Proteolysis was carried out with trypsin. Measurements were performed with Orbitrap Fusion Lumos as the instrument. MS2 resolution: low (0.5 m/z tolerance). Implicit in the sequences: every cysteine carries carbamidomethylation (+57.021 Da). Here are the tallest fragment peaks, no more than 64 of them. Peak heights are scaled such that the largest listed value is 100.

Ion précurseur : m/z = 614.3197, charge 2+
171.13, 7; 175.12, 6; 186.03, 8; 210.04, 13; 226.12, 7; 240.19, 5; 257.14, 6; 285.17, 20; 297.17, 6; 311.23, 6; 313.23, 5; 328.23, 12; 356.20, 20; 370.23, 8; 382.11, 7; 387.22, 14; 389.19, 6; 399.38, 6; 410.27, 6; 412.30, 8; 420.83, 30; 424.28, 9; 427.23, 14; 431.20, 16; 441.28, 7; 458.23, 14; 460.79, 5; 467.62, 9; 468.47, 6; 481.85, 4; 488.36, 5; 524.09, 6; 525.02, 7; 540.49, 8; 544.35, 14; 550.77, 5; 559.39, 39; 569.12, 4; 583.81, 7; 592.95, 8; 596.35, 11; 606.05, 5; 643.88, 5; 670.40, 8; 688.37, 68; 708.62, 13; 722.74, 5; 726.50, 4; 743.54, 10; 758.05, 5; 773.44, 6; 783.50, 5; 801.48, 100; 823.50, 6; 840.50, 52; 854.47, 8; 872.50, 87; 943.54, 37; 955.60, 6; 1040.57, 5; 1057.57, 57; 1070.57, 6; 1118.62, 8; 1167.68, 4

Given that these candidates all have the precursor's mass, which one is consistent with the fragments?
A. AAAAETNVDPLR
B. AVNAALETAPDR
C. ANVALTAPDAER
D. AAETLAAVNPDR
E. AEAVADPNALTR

B; AVNAALETAPDR.

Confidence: almost certain
Peaks accounted for: 171.13 is b2; 175.12 is y1; 257.14 is a3; 285.17 is b3; 328.23 is a4; 356.20 is b4; 370.23 is y3-NH3; 387.22 is y3; 399.38 is a5; 410.27 is b5-NH3; 427.23 is b5; 441.28 is y4-NH3; 458.23 is y4; 540.49 is b6; 559.39 is y5; 670.40 is y6-H2O; 688.37 is y6; 783.50 is y7-H2O; 801.48 is y7; 823.50 is b9-H2O; 854.47 is y8-H2O; 872.50 is y8; 943.54 is y9; 1040.57 is y10-NH3; 1057.57 is y10